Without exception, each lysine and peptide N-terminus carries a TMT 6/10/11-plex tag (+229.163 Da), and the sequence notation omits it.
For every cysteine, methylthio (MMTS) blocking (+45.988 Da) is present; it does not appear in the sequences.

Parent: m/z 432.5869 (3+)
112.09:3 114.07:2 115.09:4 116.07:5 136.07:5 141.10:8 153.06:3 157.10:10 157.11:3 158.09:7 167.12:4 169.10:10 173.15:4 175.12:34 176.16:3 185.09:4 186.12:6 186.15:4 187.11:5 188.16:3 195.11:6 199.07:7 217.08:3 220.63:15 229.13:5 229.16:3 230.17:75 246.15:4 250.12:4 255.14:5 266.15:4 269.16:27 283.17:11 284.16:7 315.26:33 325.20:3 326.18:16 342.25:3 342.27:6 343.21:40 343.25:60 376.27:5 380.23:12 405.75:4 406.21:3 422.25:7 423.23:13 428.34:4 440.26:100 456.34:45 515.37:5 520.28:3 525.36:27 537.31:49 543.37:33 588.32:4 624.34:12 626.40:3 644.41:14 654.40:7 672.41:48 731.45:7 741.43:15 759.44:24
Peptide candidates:
1) ILSESPPPAR (secure)
Mods: only the fixed ones | Calculated mass: 1294.7448 Da | Explained intensity: 88% | Observed mass: 1294.739 Da | Order taken from the database: none
Ions assigned: 440.26 = y4 | 230.17 = cleaved tag | 343.25 = b1 | 537.31 = y5 | 672.41 = b4 | 456.34 = b2 | 343.21 = y3 | 175.12 = y1 | 543.37 = b3 | 315.26 = a1 | 525.36 = b3-H2O | 269.16 = y5(2+) | 759.44 = b5 | 326.18 = y3-NH3 | 741.43 = b5-H2O | 220.63 = y4(2+) | 644.41 = a4 | 423.23 = y4-NH3 | 624.34 = y6 | 169.10 = internal PA | 157.10 = internal SP-CO | 141.10 = internal PA-CO | 654.40 = b4-H2O | 731.45 = a5 | 422.25 = y4-H2O | 199.07 = internal SE-H2O | 158.09 = y1-NH3 | 195.11 = internal PP | 515.37 = a3 | 229.13 = y2-NH3 | 246.15 = y2 | 185.09 = internal SP | 428.34 = a2 | 167.12 = internal PP-CO | 266.15 = internal PPA | 325.20 = y3-H2O | 520.28 = y5-NH3 | 112.09 = Imm-R-NH3 | 217.08 = internal SE | 157.11 = y1-H2O

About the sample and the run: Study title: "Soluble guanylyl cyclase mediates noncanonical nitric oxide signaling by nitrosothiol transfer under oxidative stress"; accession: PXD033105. Species listed for the study: Mus musculus and Rattus norvegicus. The sample was digested using trypsin. Acquisition was done on Q Exactive HF.